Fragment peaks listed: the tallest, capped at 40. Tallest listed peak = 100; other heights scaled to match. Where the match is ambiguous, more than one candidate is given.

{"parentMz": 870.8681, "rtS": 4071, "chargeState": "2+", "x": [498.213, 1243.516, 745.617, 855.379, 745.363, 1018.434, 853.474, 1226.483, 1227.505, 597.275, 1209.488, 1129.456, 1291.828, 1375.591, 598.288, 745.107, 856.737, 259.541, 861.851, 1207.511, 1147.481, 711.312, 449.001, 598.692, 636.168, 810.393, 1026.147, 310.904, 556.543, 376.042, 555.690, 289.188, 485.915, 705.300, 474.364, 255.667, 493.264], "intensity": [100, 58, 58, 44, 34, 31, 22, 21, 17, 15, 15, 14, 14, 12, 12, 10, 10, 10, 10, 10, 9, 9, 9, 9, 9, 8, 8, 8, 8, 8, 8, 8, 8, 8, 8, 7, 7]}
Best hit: YDSTQQYGSNVPNMH
Assignment confidence: probable, 90%
Molecular formula: C73H105N21O27S; Calculated monoisotopic mass: 1739.7209 Da; Backbone bonds with an ion: 6 of 14; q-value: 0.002; Organism: Homo sapiens; Order not fixed by the main ion series: Y1-S3, T4-Q6, G8-S9, P12-H15
Annotated peaks:
  498.21 y4
  597.28 y5
  711.31 y6
  855.38 y8
  861.85 p-18(2+)
  1018.43 y9
  1129.46 y10-17
  1226.48 b11-17
  1243.52 b11
  1375.59 y12

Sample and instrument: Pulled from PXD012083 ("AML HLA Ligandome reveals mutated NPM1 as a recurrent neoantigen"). Sample: Homo sapiens. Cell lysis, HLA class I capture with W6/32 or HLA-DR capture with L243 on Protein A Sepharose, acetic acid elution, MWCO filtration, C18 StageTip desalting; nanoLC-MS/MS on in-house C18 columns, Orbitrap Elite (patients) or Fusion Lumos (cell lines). Conditions of this sample: material: peripheral blood mononuclear cells; clinical group: acute myeloid leukemia; extract: HLA-bound peptides (immunoprecipitation). Peptides analyzed as is, no protease digest. Peptides were fragmented with CID.